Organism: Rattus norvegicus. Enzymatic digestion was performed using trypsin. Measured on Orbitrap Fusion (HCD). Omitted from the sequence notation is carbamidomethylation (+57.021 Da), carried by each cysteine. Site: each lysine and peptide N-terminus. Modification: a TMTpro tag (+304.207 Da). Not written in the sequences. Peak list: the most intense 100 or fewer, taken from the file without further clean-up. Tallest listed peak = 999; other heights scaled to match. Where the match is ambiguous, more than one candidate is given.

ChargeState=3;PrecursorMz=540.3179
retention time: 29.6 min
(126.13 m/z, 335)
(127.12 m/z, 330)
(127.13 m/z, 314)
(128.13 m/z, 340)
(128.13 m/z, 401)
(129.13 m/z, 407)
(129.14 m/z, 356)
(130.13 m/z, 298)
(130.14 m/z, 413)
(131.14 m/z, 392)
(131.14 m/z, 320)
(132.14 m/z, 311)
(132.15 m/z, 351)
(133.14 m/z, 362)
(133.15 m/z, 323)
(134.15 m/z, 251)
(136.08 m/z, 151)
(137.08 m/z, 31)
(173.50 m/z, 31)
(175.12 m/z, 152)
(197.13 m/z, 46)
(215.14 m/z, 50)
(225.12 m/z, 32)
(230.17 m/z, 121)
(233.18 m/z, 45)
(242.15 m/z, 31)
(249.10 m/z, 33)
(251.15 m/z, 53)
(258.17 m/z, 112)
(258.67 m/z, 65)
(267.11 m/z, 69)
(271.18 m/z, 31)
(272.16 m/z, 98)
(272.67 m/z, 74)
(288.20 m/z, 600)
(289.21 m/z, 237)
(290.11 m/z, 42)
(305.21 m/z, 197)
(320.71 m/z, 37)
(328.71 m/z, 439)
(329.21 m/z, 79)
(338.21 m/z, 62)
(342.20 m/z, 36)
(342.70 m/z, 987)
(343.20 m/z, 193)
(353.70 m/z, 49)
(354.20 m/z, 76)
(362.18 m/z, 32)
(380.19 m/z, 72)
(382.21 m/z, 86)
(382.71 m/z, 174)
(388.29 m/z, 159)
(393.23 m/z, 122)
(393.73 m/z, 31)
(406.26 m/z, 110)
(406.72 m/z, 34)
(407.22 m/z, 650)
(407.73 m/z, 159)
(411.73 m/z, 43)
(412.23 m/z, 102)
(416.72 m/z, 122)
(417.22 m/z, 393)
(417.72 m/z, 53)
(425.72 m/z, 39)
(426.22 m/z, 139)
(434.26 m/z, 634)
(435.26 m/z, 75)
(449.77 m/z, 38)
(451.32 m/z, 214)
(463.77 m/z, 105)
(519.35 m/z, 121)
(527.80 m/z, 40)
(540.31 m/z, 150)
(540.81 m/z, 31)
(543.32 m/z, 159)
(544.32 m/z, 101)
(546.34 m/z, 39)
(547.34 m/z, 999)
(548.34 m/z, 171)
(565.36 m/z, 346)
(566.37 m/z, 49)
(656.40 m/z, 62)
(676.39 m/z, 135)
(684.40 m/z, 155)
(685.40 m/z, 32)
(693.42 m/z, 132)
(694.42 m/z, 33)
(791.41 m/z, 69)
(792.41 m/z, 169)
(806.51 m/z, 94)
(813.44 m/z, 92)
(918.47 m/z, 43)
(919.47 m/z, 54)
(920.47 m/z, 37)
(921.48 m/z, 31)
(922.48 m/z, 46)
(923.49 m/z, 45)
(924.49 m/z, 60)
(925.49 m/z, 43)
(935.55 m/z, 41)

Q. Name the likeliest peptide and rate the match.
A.
- EIHELQNK	0.99

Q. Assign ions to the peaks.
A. 451.32 -> y1, 565.36 -> y2, 693.42 -> y3, 806.51 -> y4, 935.55 -> y5, 434.26 -> b1, 547.34 -> b2, 684.40 -> b3, 342.70 -> b3 2+, 813.44 -> b4, 407.22 -> b4 2+, 463.77 -> b5 2+, 527.80 -> b6 2+, 676.39 -> y3-NH3, 406.26 -> a1, 519.35 -> a2, 656.40 -> a3, 242.15 -> LQ internal, 249.10 -> HE-H2O internal, 251.15 -> IH internal, 267.11 -> HE internal, 362.18 -> IHE-H2O internal, 380.19 -> IHE internal, 305.21 -> tag ion, 126.13 -> reporter ion, 127.12 -> reporter ion, 127.13 -> reporter ion, 128.13 -> reporter ion, 128.13 -> reporter ion, 129.13 -> reporter ion, 129.14 -> reporter ion, 130.13 -> reporter ion, 130.14 -> reporter ion, 131.14 -> reporter ion, 131.14 -> reporter ion, 132.14 -> reporter ion, 132.15 -> reporter ion, 133.14 -> reporter ion, 133.15 -> reporter ion, 134.15 -> reporter ion, 343.20 -> b3 2+ isotope, 407.73 -> b4 2+ isotope, 435.26 -> b1 isotope, 548.34 -> b2 isotope, 566.37 -> y2 isotope, 685.40 -> b3 isotope, 694.42 -> y3 isotope